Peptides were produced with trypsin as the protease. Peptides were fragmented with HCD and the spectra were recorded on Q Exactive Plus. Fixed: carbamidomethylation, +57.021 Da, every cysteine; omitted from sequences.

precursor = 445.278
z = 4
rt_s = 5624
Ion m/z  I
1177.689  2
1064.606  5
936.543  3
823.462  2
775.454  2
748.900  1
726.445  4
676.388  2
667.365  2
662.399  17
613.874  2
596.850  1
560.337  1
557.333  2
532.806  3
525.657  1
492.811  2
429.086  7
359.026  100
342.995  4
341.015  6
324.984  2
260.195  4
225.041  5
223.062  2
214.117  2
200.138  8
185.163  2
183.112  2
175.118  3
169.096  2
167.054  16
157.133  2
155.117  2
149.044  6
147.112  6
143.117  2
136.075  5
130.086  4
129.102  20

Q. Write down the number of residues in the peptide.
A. It has 15 residues.

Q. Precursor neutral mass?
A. 1777.083 Da, calculated as (m/z − 1.00728) × 4.

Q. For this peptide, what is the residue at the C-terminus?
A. Lysine, i.e. K.

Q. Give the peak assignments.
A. 147.11 = y_1 +K; 260.20 = y_2 +I; 492.81 = y_8²⁺; 557.33 = y_9²⁺ +E; 613.87 = y_10²⁺ +L; 662.40 = y_11²⁺ +P; 726.45 = y_12²⁺ +K; 560.34 = y_14³⁺ +NI; 214.12 = b_2 +VN; 129.10 = y_1-H2O; 130.09 = y_1-NH3

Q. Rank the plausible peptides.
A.
#1 VNIKPLEDRVLIQIK [99%]

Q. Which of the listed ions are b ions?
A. b2.

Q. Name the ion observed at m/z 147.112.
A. m/z 147.112 is identified as y_1, representing the last residue (K), charge 1+.